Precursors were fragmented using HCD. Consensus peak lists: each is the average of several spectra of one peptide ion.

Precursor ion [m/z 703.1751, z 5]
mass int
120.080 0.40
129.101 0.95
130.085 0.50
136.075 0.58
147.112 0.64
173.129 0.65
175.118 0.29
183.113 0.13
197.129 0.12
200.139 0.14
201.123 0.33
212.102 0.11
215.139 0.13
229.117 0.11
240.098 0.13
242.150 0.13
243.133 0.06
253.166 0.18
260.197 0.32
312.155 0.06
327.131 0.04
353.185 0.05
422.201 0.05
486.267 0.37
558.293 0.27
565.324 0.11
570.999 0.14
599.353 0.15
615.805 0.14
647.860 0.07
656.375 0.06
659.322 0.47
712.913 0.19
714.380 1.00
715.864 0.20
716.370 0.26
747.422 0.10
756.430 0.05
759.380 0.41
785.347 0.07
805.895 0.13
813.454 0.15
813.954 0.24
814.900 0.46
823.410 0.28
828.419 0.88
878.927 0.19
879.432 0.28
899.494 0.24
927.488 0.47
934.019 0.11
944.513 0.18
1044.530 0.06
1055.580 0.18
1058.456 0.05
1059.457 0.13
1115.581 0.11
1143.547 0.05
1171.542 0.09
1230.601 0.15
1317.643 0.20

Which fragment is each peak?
{"y1-H2O": 129.10, "y1-NH3": 130.09, "y1": 147.11, "int IS-CO": 173.13, "int IS-H2O": 183.11, "int IS": 201.12, "int EI-CO": 215.14, "int ID": 229.12, "int QI": 242.15, "int EI": 243.13, "b2-NH3": 253.17, "y2": 260.20, "b4": 486.27, "y10++": 558.29, "b5": 599.35, "y11++": 615.81, "b11-NH3++": 647.86, "b11++": 656.38, "y12++": 659.32, "b12++": 712.91, "b6": 714.38, "y13++": 715.86, "y13++ isotope": 716.37, "b13-H2O++": 747.42, "b13++": 756.43, "y14++": 759.38, "b14++": 813.45, "b14++ isotope": 813.95, "y15-NH3++": 814.90, "y15++": 823.41, "b7": 828.42, "y16-NH3++": 878.93, "y16-NH3++ isotope": 879.43, "a8": 899.49, "b8": 927.49, "b16++": 934.02, "y9": 1044.53, "b9": 1055.58, "y10": 1115.58, "y11": 1230.60, "y12": 1317.64}

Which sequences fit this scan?
LRSEIDNVKKQISNLQQSISDAEQRGENALK (confidence 99%)

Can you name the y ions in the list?
y1, y2, y9, y10, y11, y12, y13, y14 and y15.

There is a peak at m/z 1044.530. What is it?
m/z 1044.530 is y9: the last 9 residues (EQRGENALK), charge 1+.

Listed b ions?
b4, b5, b6, b7, b8, b9, b11, b12, b13, b14 and b16.